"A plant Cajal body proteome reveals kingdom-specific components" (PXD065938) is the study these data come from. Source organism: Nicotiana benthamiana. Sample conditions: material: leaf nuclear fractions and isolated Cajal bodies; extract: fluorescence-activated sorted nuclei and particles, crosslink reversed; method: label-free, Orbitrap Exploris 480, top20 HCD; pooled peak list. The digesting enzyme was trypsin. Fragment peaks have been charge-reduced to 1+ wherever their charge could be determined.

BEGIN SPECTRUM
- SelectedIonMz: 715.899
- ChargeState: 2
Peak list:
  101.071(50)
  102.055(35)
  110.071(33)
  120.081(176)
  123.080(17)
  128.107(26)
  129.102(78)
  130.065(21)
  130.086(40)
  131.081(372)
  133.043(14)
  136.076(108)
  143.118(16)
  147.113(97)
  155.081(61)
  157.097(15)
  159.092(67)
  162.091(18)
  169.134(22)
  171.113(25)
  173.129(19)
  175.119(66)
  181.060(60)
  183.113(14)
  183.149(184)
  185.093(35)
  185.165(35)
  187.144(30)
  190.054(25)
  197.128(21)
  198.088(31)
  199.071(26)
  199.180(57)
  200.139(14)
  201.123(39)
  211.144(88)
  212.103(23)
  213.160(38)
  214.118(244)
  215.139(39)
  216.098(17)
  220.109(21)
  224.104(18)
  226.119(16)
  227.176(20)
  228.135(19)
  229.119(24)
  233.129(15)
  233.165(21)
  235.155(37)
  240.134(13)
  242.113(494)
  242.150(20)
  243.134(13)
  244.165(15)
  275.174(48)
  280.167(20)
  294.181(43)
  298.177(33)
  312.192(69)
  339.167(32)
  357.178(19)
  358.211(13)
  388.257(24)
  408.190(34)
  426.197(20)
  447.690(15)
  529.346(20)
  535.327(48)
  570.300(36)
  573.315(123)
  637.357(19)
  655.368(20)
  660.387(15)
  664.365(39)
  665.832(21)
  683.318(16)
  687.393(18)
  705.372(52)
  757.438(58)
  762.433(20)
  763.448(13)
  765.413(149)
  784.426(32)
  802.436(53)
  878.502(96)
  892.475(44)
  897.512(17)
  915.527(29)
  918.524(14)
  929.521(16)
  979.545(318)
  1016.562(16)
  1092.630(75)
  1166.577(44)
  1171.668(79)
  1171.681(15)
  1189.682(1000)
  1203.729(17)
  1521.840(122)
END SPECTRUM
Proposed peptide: [Delta:H(2)C(2)]-SQPLTITEFLQK 85%
Modified residues: an acetaldehyde adduct on the N-terminus | Explained intensity: 59% | Backbone bonds with an ion: 10 of 11 | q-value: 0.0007 | Residues the ladder does not order: S1-Q2
Peak assignments: 1189.682: y10, 242.113: b2, 979.545: y8, 214.118: a2, 183.149: int(PL-28), 120.081: immonium F, 765.413: y6, 147.113: y1, 878.502: y7, 211.144: int(PL), 1171.668: y10-18, 129.102: y1-18, 1092.630: y9, 312.192: int(PLT), 101.071: immonium Q, 275.174: y2, 535.327: y4, 294.181: int(PLT-18), 130.086: y1-17, 664.365: y5, 215.139: int(LT), 102.055: immonium E, 339.167: b3, 187.144: int(LT-28), 388.257: y3, 197.128: int(LT-18), 655.368: int(PLTITE), 242.150: int(LQ), 224.104: b2-18, 226.119: int(QP)